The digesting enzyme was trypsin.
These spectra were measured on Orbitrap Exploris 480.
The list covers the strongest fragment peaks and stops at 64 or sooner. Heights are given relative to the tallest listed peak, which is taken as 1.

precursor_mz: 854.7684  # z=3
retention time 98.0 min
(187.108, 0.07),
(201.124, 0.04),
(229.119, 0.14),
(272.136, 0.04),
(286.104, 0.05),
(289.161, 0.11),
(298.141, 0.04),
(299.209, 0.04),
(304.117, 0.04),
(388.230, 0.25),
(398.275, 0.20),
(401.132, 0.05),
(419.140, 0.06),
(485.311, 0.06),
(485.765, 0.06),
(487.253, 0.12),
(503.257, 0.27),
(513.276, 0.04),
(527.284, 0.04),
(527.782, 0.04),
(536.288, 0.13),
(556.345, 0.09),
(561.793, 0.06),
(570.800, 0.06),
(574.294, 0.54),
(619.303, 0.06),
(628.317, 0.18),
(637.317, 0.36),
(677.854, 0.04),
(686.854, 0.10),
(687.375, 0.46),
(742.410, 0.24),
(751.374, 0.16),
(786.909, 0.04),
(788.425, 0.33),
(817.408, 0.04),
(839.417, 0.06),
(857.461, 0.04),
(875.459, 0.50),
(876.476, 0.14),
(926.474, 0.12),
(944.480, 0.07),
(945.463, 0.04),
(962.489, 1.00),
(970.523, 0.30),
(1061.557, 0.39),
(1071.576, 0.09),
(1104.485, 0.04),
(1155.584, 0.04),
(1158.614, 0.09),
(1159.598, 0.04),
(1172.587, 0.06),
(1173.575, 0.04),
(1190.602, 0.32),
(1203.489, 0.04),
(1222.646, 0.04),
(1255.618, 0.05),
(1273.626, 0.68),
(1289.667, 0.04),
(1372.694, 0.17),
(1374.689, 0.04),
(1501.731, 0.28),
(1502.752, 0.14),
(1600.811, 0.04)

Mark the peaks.
289.161 is y2 +NR, 388.230 is y3 +V, 503.257 is y4 +D, 574.294 is y5 +A, 687.375 is y6 +L, 788.425 is y7 +T, 875.459 is y8 +S, 962.489 is y9 +S, 1061.557 is y10 +V, 1190.602 is y11 +E, 1289.667 is y12 +V, 299.209 is b3 +KGI, 398.275 is b4 +V, 485.311 is b5 +S, 556.345 is b6 +A, 742.410 is b8 +GE, 970.523 is b10 +LD, 485.765 is b10²⁺, 1071.576 is b11 +T, 536.288 is b11²⁺, 1273.626 is b13 +SD, 637.317 is b13²⁺, 1372.694 is b14 +V, 686.854 is b14²⁺, 1501.731 is b15 +E, 751.374 is b15²⁺, 1600.811 is b16 +V, 272.136 is y2-NH3, 944.480 is y9-H2O, 945.463 is y9-NH3, 1172.587 is y11-H2O, 1173.575 is y11-NH3, 527.284 is b11-H2O²⁺, 570.800 is b12-H2O²⁺, 1255.618 is b13-H2O, 628.317 is b13-H2O²⁺, 187.108 is internal VS, 201.124 is internal LD-CO, 229.119 is internal LD, 419.140 is internal DTSD, 527.782 is b11-H2O²⁺ iso1

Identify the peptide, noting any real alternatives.
KGIVSAGELDTSDVEVSSTLADVNR (confidence 99%)

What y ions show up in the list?
y2, y3, y4, y5, y6, y7, y8, y9, y10, y11 and y12.

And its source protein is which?
Phenylalanine--tRNA ligase beta subunit (pheT, Q97S34), residues 396 to 420.